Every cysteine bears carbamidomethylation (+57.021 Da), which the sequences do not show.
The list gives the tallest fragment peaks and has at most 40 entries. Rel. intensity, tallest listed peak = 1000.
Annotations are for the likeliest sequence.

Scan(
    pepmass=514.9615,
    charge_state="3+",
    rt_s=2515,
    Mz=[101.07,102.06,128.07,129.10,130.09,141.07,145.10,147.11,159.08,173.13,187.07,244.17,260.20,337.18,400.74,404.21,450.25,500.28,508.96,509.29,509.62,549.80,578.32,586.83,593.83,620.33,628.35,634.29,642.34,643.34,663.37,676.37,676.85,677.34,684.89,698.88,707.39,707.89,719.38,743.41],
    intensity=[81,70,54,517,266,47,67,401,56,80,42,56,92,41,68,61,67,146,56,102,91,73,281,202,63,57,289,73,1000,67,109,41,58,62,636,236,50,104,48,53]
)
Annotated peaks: {"immonium Q": 101.07, "immonium E": 102.06, "y1-H2O": 129.10, "y1-NH3": 130.09, "y1": 147.11, "a2": 173.13, "y2": 260.20, "y7 2+": 400.74, "b8 2+": 450.25, "precursor-H2O 3+": 508.96, "precursor-NH3 3+": 509.29, "b10 2+": 549.80, "b11 2+": 578.32, "y11 2+": 593.83, "b12 2+": 642.34, "y12-NH3 2+": 663.37, "b13 2+": 698.88, "b7": 743.41}
Suggested sequence: TVRGSLERQAGQIK (confidence 0.99)
Monoisotopic mass: 1541.8638 Da | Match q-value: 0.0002 | Protein: Caveolae-associated protein 1 (CAVIN1, Q6NZI2) | Taxon: Homo sapiens | Order not fixed by the main ion series: T1-R3, G4-E7, Q9-A10

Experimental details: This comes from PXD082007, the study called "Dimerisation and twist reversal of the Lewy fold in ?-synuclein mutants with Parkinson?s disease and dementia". The sample analysed here came from Homo sapiens. Recorded for this sample: material: brain; extract: sarkosyl-insoluble fraction; method: label-free LC-MS/MS, Q Exactive Plus. For digestion, trypsin was used. The spectra were recorded with HCD fragmentation.